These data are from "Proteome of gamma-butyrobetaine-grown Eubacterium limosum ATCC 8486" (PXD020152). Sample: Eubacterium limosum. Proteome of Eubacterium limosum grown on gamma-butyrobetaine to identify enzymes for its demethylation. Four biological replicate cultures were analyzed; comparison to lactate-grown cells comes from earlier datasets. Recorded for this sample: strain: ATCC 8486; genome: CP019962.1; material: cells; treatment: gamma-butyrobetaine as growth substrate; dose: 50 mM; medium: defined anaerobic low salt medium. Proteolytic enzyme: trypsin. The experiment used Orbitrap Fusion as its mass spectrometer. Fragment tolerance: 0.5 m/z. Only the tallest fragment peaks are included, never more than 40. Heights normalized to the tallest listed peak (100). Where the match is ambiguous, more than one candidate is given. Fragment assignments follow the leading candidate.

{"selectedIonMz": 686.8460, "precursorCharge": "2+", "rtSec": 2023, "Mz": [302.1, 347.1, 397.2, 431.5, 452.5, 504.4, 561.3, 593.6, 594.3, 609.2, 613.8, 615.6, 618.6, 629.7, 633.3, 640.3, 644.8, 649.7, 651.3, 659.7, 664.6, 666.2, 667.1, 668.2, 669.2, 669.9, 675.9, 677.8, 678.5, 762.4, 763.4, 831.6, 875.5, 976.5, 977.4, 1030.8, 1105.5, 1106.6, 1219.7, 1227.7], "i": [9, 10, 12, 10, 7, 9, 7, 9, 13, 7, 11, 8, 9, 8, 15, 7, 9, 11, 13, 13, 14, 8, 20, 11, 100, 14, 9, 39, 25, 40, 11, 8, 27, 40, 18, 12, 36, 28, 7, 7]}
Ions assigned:
504.4	y4
633.3	y5 +E
762.4	y6 +E
875.5	y7 +L
976.5	y8 +T
1105.5	y9 +E
397.2	b4
677.8	parent-18^2+
763.4	y6 isotope
977.4	y8 isotope
1106.6	y9 isotope
Candidate: GPIETLEEDLEK
Confidence: 0.99
PTMs: none | Monoisotopic mass: 1371.6769 Da | Intensity explained: 41% | Bonds covered: 6 of 11 | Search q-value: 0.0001 | Neutral mass: 1371.677 Da